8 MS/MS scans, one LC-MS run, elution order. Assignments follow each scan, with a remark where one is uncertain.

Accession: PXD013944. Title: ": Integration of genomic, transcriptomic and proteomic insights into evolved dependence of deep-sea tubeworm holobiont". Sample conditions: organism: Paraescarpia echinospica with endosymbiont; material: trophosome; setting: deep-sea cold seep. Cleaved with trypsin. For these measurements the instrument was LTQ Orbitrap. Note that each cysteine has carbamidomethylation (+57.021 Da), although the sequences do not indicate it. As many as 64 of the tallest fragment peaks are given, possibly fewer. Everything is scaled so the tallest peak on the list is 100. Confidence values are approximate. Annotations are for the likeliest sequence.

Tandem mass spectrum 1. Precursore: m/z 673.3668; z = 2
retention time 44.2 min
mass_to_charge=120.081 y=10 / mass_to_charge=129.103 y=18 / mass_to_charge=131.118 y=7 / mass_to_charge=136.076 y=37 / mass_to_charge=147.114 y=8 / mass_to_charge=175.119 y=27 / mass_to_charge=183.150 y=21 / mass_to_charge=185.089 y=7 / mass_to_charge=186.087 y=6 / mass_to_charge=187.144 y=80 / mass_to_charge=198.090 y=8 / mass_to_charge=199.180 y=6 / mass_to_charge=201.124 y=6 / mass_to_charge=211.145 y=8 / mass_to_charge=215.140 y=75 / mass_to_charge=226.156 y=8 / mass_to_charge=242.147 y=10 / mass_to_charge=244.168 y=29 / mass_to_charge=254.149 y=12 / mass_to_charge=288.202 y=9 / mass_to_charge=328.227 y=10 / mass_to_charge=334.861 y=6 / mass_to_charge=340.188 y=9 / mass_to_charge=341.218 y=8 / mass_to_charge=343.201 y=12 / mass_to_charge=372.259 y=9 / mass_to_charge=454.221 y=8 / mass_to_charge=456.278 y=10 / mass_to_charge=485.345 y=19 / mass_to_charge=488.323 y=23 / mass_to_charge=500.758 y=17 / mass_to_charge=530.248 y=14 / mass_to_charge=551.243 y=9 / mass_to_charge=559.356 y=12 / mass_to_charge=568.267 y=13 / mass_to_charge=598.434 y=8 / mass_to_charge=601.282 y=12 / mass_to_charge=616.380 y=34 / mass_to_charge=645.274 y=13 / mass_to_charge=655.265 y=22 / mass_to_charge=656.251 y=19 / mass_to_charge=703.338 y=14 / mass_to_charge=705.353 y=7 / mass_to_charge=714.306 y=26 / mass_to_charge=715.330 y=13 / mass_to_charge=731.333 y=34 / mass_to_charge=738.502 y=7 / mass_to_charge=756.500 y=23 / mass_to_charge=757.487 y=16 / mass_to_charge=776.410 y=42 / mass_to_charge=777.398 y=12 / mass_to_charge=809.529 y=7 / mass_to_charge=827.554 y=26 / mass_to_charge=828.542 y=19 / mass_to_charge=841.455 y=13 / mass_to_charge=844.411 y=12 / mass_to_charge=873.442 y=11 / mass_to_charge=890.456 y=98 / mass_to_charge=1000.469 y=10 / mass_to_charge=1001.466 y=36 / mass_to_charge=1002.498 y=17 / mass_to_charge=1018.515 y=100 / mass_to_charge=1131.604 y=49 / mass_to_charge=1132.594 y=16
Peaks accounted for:
175.12,y1 +R
288.20,y2 +I
488.32,y4 +SI
559.36,y5 +A
616.38,y6 +G
776.41,y7 +C
890.46,y8 +N
1018.52,y9 +Q
1131.60,y10 +I
215.14,b2 +TL
328.23,b3 +I
456.28,b4 +Q
873.44,y8-NH3
1001.47,y9-NH3
500.76,y9-H2O++
187.14,a2
201.12,internal SI
Peptide call: TLIQNCGASIIR - 99%
Monoisotopic mass: 1344.7184 Da; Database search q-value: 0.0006

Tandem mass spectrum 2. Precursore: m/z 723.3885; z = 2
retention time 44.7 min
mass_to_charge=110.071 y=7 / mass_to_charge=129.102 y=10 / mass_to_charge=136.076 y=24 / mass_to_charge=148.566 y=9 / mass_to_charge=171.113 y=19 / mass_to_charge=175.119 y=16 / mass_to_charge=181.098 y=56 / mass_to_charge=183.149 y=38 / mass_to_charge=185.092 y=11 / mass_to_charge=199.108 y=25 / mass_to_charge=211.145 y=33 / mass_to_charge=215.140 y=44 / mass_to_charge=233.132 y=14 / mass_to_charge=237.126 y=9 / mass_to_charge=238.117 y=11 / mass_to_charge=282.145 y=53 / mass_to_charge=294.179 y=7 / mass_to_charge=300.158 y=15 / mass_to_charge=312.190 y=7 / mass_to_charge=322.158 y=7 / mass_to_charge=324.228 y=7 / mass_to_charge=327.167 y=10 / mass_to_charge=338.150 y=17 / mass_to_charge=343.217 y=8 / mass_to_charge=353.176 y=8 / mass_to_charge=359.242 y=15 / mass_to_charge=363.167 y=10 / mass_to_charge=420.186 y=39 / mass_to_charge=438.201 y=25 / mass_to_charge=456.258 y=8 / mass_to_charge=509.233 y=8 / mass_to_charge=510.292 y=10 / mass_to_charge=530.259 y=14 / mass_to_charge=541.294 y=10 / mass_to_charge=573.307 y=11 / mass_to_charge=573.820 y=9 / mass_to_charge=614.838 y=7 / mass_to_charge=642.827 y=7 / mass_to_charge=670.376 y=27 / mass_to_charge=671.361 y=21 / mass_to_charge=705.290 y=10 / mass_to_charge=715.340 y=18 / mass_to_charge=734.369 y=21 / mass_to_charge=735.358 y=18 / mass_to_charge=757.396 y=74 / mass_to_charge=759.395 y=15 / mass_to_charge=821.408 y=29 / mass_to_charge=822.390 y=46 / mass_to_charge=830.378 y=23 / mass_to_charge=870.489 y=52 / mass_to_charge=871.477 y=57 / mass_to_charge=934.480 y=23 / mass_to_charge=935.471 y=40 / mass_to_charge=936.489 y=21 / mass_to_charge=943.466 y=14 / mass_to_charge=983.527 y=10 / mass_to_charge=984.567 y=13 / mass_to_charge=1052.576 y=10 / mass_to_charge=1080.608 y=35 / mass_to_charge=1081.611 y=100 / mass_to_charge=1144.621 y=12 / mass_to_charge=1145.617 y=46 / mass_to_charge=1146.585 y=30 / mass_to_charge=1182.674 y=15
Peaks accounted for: nothing assigned
Peptide call: none found

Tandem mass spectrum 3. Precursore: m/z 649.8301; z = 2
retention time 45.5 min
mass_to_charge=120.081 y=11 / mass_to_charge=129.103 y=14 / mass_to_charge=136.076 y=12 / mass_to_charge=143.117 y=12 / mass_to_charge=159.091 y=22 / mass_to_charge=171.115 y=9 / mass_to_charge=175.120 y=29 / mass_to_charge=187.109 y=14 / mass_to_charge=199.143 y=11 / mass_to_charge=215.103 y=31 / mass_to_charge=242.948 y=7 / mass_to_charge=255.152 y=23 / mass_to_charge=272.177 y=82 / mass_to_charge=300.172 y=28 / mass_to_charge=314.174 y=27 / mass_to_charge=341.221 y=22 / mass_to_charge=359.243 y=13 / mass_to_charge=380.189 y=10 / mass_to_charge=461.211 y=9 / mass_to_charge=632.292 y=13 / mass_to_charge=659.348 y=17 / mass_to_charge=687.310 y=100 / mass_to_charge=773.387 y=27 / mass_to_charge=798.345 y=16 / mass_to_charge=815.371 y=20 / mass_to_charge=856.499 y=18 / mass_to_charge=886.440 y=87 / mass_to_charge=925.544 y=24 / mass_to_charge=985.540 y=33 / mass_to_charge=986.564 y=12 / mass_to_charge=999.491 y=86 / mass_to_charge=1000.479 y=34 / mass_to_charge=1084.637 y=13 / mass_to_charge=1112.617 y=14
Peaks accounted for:
175.12,y1 +R
461.21,y4 +GND
687.31,y6 +PE
815.37,y7 +Q
999.49,y9 +LA
300.17,b2 +WI
798.35,y7-NH3
272.18,a2
159.09,immonium W
Peptide call: WILAQPEGNDR - 90%
Monoisotopic mass: 1297.6415 Da; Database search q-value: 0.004

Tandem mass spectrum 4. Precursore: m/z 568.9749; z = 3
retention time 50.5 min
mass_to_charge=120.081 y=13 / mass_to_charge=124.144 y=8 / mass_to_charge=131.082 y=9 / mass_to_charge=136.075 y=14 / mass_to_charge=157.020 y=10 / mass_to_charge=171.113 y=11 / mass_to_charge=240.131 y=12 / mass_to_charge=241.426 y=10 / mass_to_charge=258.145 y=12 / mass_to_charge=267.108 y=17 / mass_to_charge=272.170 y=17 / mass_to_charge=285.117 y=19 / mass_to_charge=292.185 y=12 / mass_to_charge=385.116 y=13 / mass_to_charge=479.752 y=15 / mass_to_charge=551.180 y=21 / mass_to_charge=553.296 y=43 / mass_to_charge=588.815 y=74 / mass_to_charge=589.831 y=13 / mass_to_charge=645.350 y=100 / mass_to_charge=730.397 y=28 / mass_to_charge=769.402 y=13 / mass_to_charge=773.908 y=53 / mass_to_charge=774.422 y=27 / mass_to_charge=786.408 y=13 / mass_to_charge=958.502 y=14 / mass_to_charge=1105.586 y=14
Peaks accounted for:
272.17,y2 +PR
786.41,y7
958.50,y9 +TA
479.75,y9++
1105.59,y10 +F
553.30,y10++
588.82,y11++ +A
645.35,y12++ +L
730.40,y14++ +GI
773.91,y15++ +S
769.40,y7-NH3
285.12,b4-H2O
131.08,a2
171.11,internal GI
240.13,internal SGI-H2O
258.15,internal SGI
120.08,immonium F
Peptide call: GTSGILAFTAAETGRPR - 99%
Monoisotopic mass: 1703.8955 Da; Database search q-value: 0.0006

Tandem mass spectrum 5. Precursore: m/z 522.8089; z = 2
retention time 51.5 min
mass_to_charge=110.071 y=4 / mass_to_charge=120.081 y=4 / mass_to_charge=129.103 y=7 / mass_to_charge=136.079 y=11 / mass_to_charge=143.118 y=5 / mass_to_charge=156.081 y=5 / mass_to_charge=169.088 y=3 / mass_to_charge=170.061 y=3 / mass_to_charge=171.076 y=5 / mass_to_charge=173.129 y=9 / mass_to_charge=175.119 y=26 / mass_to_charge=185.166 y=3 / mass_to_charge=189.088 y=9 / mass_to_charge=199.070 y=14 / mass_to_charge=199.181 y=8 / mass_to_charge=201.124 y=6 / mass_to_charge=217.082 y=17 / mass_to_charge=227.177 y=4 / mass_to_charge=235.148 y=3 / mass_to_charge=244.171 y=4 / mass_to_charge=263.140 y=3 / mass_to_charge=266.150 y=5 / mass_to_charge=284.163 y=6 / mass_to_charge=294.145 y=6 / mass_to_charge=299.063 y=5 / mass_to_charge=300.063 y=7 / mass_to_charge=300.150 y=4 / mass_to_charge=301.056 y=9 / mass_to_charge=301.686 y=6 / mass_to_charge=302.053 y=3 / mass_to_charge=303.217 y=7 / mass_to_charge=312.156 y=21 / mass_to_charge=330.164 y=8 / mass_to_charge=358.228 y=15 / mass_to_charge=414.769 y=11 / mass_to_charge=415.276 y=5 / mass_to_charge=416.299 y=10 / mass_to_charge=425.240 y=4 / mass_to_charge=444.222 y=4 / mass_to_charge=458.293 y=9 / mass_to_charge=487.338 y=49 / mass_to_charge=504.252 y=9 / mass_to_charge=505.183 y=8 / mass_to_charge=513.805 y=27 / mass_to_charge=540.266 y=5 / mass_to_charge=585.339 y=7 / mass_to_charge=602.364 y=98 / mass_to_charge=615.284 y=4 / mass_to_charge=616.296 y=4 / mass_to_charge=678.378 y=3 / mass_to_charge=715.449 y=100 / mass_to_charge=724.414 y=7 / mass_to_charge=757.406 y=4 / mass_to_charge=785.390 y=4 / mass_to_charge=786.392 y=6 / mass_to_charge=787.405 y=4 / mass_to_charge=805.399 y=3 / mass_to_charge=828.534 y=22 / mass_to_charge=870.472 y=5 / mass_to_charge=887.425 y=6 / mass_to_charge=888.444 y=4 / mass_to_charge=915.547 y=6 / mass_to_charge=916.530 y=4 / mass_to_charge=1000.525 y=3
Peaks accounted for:
175.12,y1 +R
303.22,y2 +K
416.30,y3 +L
487.34,y4 +A
244.17,y4++
602.36,y5 +D
301.69,y5++
715.45,y6 +L
358.23,y6++
828.53,y7 +I
414.77,y7++
458.29,y8++ +S
217.08,b2 +ES
330.16,b3 +I
585.34,y5-NH3
199.07,b2-H2O
312.16,b3-H2O
425.24,b4-H2O
540.27,b5-H2O
189.09,a2
513.81,p-H2O++
173.13,internal SI-CO
199.18,internal IL-CO
201.12,internal SI
227.18,internal IL
Peptide call: ESILDALKR - 99%
Monoisotopic mass: 1043.5975 Da; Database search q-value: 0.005

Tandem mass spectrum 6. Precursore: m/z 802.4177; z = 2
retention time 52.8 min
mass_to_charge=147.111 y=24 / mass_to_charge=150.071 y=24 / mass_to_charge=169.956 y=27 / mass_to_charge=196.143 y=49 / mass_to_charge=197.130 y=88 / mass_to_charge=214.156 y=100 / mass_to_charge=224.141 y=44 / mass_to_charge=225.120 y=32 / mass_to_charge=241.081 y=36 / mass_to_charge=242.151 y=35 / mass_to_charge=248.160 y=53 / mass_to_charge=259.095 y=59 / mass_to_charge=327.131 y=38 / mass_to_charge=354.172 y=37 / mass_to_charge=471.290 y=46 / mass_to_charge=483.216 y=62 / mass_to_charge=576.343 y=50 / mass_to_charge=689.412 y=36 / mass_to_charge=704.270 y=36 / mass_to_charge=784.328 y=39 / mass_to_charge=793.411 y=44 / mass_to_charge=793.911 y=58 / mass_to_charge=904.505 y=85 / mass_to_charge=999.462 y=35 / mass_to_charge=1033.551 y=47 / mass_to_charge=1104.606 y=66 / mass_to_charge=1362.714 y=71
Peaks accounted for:
147.11,y1 +K
248.16,y2 +T
576.34,y5 +SQL
689.41,y6 +I
904.51,y8 +SQ
1033.55,y9 +E
1104.61,y10 +A
242.15,b2 +QL
471.29,y4-H2O
224.14,b2-H2O
225.12,b2-NH3
354.17,b3-NH3
483.22,b4-NH3
214.16,a2
793.41,p-H2O++
793.91,p-NH3++
Peptide call: QLEEAESQISQLTK - 98%
Monoisotopic mass: 1602.8101 Da; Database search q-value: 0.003

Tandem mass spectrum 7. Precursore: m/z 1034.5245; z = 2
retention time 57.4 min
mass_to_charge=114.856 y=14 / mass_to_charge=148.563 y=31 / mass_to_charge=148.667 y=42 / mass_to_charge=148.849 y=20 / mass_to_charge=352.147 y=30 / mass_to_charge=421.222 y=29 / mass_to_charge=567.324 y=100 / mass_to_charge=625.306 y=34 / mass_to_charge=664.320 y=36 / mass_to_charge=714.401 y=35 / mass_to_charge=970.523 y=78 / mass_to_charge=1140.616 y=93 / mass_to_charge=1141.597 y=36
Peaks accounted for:
567.32,y5
714.40,y6 +F
970.52,y10
1140.62,y12 +GL
625.31,b6
664.32,b7-H2O
421.22,internal PSHV
Peptide call: [Gln->pyro-Glu]-QAIQNSGM[Oxidation]VGLGGAAFPSHVK - 90%
Monoisotopic mass: 2067.0208 Da; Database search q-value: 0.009

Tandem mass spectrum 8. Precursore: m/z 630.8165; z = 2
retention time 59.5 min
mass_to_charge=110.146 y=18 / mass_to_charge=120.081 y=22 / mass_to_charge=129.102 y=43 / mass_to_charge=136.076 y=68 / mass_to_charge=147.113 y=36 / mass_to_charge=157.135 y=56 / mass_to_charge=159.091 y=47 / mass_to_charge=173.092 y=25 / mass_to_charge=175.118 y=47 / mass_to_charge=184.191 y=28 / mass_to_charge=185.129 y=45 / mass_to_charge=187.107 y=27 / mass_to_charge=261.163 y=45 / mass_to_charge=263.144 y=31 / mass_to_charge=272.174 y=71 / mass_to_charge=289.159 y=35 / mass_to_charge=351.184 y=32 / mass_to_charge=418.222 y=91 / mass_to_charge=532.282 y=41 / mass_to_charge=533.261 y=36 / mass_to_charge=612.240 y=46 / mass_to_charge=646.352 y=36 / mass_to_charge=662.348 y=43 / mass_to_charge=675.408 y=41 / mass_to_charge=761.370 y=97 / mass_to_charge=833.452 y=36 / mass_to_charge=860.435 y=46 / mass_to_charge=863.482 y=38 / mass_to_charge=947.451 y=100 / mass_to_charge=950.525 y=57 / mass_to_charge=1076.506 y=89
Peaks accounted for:
175.12,y1 +R
418.22,y3 +GW
761.37,y6 +DLD
860.44,y7 +V
947.45,y8 +S
1076.51,y9 +E
185.13,b2 +LA
157.14,a2
187.11,internal SV
159.09,immonium W
Peptide call: LAESVDLDGWR - 95%
Monoisotopic mass: 1259.6146 Da; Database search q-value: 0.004